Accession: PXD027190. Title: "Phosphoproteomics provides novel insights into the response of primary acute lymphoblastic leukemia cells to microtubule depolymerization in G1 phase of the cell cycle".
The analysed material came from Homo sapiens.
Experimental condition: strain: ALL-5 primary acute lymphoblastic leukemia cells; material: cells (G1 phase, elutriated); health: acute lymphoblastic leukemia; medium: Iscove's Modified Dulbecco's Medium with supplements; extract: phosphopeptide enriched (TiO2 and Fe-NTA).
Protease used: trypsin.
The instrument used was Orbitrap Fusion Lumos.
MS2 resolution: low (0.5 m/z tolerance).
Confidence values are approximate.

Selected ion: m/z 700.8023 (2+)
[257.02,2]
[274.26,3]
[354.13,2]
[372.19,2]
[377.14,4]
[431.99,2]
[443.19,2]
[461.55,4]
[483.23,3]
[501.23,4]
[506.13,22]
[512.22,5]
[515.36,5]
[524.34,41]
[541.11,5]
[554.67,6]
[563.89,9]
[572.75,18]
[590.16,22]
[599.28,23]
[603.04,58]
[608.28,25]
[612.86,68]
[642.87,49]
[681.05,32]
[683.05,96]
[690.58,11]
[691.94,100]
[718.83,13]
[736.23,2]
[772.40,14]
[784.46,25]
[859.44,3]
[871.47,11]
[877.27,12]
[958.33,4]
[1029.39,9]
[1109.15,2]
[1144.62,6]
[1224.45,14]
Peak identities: y2+ (257.02); y3-H3PO4+ (274.26); y3-H2O+ (354.13); y3+ (372.19); b1+ (377.14); y4+ (443.19); y5-H2O+ (512.22); b2+ (524.34); y6-H2O+ (599.28); precursor-H2O++ (691.94); b4+ (784.46); y8-H2O+ (859.44); b5+ (871.47); y8+ (877.27); b8+ (1144.62)
Ranking:
  (tmt)-FFPYSSADAS(ph) [almost certain, 98%]
Modifications: a TMT 6/10/11-plex tag on the N-terminus and phosphorylation on S10
Error: +0.0 ppm
Share of listed intensity explained: 33%
Bond coverage: 7 of 9
Species: Homo sapiens
Neutral mass: 1399.590 Da
Order not shown by the fragments: P3-Y4, A9-S10